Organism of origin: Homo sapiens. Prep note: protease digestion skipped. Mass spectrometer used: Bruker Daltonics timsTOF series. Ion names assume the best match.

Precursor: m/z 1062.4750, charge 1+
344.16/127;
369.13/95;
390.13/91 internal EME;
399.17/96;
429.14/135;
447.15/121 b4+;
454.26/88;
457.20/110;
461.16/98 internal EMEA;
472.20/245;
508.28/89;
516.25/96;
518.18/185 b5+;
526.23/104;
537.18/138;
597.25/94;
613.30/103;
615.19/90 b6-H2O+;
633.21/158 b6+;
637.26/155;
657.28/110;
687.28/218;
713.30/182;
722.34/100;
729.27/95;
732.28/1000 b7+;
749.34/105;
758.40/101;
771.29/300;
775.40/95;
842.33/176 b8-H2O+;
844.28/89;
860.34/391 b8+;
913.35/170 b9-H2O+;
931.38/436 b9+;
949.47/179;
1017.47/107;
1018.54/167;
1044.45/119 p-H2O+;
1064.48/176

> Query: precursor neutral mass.
Result 1061.468 Da; calc: (m/z − 1.00728) × 1.

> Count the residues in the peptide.
The peptide has 10 residues.

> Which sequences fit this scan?
#1 GEMEADVQAL (0.99)

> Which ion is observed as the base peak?
m/z 732.28 is b7+: the first 7 residues (GEMEADV), charge 1+.

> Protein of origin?
Cullin-9 (CUL9, Q8IWT3), residues 113 to 122.